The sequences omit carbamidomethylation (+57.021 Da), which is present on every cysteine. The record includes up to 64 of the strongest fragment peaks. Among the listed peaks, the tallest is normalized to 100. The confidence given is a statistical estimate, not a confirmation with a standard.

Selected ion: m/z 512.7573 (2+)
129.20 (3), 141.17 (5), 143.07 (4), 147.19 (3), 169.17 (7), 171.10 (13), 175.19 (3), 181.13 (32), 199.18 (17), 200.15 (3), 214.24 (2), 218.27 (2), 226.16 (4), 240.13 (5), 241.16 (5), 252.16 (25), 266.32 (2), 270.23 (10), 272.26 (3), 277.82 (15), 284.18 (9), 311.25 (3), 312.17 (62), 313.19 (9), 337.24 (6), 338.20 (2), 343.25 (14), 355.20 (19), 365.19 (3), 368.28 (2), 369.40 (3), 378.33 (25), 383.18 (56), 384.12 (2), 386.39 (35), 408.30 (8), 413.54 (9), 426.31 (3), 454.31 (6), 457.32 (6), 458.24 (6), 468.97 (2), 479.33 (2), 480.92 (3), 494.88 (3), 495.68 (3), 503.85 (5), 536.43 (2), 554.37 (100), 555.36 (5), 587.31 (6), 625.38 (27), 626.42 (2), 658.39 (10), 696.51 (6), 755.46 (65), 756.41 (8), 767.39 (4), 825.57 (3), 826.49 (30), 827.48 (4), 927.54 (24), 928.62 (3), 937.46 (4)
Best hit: PTAPAEDAPR [99%]
Elemental formula: C43H69N13O16; Error: +1.5 ppm; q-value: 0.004; Peptide ends: one end was not made by the enzyme
Labelled peaks: 755.46 (y(7)), 181.13 (b(2)-H2O), 826.49 (y(8)), 252.16 (b(3)-H2O), 378.33 (y(7)++), 927.54 (y(9)), 199.18 (b(2)), 343.25 (y(3)), 171.10 (a(2)), 270.23 (b(3)), 658.39 (y(6)), 756.41 (y(7) isotope), 587.31 (y(5)), 503.85 (parent-H2O++), 827.48 (y(8) isotope), 175.19 (y(1)), 928.62 (y(9) isotope), 272.26 (y(2))

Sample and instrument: Organism: Salmonella phage SPN3US. The study asks whether mass spectrometry can characterise the proteome of the giant Salmonella phage SPN3US during liquid infection of Salmonella Typhimurium. Cultures were infected with phage or mock-infected with buffer and sampled at several time points after infection. Whole-cell proteins were separated by SDS-PAGE and each lane was cut into slices for LC-MS/MS. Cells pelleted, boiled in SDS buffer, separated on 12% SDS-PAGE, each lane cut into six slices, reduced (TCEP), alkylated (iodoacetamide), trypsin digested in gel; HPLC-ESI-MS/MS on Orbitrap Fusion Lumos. Conditions of this sample: material: cells; medium: M9CA medium with glucose. The peptides come from proteins digested with trypsin. The peptides were measured on Orbitrap Fusion Lumos. Fragment tolerance: 0.5 m/z.